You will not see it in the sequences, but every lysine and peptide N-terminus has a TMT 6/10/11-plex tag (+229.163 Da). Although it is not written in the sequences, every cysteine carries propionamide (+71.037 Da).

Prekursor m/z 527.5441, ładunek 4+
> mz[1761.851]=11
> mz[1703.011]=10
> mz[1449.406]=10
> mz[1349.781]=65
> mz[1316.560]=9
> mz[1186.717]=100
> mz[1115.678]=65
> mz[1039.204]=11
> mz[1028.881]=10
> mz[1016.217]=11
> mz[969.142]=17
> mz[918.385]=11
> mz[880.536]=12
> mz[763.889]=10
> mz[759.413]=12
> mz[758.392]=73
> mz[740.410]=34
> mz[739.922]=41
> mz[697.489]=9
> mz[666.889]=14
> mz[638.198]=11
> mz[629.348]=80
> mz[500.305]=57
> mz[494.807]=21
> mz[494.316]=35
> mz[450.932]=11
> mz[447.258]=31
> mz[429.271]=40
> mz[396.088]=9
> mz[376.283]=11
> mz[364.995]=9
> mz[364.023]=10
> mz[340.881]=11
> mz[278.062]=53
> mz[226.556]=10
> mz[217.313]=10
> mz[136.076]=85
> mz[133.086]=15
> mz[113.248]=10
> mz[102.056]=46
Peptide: AAGAEEYAQQEVVKR, probability 99%
Molecular formula: C86[13C]8H153N23[15N]2O29 | Calculated monoisotopic mass: 2106.1475 Da | Share of listed intensity explained: 62% | Bonds covered: 7 of 14 | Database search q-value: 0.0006 | Taxon: Mus musculus | Residues whose order the peaks leave open: A1-G3, Q10-R15
Fragment matches:
102.06 imm(E)
136.08 imm(Y)
429.27 b3
494.32 y6(2+)
500.31 b4
629.35 b5
739.92 y10(2+)
758.39 b6
1115.68 y7
1186.72 y8
1349.78 y9

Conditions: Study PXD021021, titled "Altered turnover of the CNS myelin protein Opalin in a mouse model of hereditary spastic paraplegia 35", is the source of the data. Sample organism: Mus musculus. Sample conditions: material: brain myelin; mixed conditions: wild type and FA2H knockout at 6, 13 and 17 months. Proteins were proteolysed with trypsin. The spectra were recorded on LTQ Orbitrap Velos. The peak lists were processed by MaxQuant, which moves fragments of known charge to their 1+ m/z.